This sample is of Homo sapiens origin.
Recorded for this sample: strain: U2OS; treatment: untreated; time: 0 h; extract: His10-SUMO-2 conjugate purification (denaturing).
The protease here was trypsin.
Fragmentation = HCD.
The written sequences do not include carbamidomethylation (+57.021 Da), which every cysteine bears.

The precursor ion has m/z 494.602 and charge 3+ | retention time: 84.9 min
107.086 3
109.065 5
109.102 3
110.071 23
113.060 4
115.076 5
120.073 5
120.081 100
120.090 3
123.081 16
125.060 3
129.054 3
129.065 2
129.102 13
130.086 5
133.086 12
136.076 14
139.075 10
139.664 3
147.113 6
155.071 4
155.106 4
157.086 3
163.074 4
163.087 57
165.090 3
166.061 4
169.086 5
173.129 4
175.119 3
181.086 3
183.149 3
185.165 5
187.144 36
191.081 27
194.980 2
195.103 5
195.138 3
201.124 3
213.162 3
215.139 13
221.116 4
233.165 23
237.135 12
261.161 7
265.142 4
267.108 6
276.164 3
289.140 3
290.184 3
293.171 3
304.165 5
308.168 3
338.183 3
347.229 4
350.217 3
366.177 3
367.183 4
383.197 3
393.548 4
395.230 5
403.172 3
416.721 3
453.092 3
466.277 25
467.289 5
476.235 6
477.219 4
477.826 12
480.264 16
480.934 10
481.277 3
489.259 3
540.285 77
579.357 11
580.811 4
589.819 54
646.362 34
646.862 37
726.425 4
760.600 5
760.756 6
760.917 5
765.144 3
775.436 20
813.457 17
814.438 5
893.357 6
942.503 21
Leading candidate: [Carbamyl]-FLVHESFLYRK
Assignment confidence: high, 99%
Could also be: none
Mods: carbamylation on the N-terminus
Intensity explained: 55%
Cleavages seen: 8 of 10
Measured neutral mass: 1480.784 Da
Ions assigned: 147.11 = y1 +K, 466.28 = y3 +YR, 579.36 = y4 +L, 290.18 = y4^2, 726.43 = y5 +F, 813.46 = y6 +S, 942.50 = y7 +E, 589.82 = y9^2 +VH, 393.55 = y9^3, 646.36 = y10^2 +L, 191.08 = b1 +[Carbamyl]-F, 304.17 = b2 +L, 129.10 = y1-H2O, 130.09 = y1-NH3, 580.81 = y9-H2O^2, 163.09 = a1, 233.17 = FL-CO internal, 237.14 = VH internal, 261.16 = FL internal, 267.11 = HE internal, 350.22 = LVH internal, 366.18 = VHE internal, 110.07 = H immonium, 120.08 = F immonium, 136.08 = Y immonium, 646.86 = y10^2 13C